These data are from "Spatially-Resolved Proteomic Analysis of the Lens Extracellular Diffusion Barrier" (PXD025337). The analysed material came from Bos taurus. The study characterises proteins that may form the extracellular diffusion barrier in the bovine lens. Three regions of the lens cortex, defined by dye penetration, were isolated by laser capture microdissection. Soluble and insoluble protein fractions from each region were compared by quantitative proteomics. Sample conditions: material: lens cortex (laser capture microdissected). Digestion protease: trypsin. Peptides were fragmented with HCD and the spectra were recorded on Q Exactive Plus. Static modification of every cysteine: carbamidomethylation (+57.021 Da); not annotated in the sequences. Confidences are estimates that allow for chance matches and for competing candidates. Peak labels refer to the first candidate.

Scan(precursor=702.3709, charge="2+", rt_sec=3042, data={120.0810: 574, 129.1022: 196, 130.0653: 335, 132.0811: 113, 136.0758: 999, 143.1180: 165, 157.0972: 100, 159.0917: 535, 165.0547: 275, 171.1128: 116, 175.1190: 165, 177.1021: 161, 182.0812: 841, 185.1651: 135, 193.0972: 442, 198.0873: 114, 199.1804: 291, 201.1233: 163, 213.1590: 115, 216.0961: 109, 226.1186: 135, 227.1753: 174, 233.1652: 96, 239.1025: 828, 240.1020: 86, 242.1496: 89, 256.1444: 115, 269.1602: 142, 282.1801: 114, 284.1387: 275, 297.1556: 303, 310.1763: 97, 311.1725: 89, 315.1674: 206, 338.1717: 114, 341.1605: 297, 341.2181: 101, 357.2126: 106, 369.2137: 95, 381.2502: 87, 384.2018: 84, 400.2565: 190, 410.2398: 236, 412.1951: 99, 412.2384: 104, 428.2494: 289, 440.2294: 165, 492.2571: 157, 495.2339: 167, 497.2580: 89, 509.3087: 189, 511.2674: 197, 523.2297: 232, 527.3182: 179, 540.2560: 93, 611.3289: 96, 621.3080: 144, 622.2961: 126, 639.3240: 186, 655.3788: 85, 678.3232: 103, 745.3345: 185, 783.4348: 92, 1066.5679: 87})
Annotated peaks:
129.1022 internal VG-28
136.0758 Y immonium
157.0972 internal VG
159.0917 W immonium
182.0812 y1
185.1651 internal VL-28
198.0873 b3-18
213.1590 internal VL
216.0961 b3
226.1186 internal AGP
239.1025 y2
256.1444 internal PW-28
284.1387 internal PW
297.1556 b4-18
315.1674 b4
338.1717 y3
341.1605 internal GPW
341.2181 internal LVQ
357.2126 internal GSVL
400.2565 a5
410.2398 b5-18
412.1951 internal AGPW
428.2494 b5
440.2294 internal GPWV
509.3087 b6-18
527.3182 b6
621.3080 y5
655.3788 b7
678.3232 y6
783.4348 b9
1066.5679 b11
Proposed peptide: AGSVLVQAGPWVGY - 99%
Elemental formula: C66H98N16O18 | Cleavages seen: 10 of 13 | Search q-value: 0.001 | Protein's organism: Bos taurus | Termini: one end was not made by the enzyme | Residues the ladder does not order: A1-S3, P10-W11